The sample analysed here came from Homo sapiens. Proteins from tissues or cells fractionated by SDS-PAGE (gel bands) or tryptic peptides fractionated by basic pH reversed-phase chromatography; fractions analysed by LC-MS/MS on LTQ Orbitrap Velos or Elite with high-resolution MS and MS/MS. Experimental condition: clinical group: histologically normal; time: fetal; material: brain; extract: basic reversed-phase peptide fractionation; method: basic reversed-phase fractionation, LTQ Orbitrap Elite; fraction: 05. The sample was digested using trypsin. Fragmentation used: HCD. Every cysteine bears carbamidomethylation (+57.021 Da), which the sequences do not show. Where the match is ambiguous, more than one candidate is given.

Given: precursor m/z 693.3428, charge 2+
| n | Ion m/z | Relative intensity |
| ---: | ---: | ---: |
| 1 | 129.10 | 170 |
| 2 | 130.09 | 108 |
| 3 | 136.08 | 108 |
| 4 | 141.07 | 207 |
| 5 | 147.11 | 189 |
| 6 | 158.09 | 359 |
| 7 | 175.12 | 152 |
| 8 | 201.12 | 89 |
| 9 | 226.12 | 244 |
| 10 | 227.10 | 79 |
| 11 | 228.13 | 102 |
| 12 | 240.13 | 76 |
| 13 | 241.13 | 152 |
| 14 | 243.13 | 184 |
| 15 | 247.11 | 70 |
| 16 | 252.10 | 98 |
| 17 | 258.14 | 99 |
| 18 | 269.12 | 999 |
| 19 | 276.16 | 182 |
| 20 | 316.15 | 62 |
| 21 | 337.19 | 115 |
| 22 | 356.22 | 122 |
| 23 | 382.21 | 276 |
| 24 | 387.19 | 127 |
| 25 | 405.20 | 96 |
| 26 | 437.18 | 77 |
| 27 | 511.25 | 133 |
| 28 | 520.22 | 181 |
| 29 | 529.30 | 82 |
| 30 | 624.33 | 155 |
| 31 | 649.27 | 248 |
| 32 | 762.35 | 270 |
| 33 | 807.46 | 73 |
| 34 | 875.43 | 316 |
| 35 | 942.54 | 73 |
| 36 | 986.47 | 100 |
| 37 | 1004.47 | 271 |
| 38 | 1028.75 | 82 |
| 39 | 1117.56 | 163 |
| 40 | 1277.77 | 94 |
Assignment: [+43.0058]-PQLELIEDEEK [99%]
PTMs: carbamylation on the N-terminus
Elemental formula: C59H96N14O24
Theoretical neutral mass: 1384.6722 Da
Source protein: Microtubule-associated protein 1B (MAP1B, P46821)
Taxon: Homo sapiens
Neutral mass: 1384.671 Da
Order taken from the database: none
Annotated peaks: 269.12 [b2+] | 875.43 [y7+] | 382.21 [b3+] | 1004.47 [y8+] | 762.35 [y6+] | 649.27 [y5+] | 141.07 [b1+] | 147.11 [y1+] | 243.13 [int. LE] | 276.16 [y2+] | 520.22 [y4+] | 129.10 [y1-H2O+] | 1117.56 [y9+] | 624.33 [b5+] | 241.13 [a2+] | 511.25 [b4+] | 387.19 [y3-H2O+] | 356.22 [int. LEL] | 130.09 [y1-NH3+] | 986.47 [y8-H2O+] | 258.14 [y2-H2O+] | 252.10 [b2-NH3+] | 405.20 [y3+]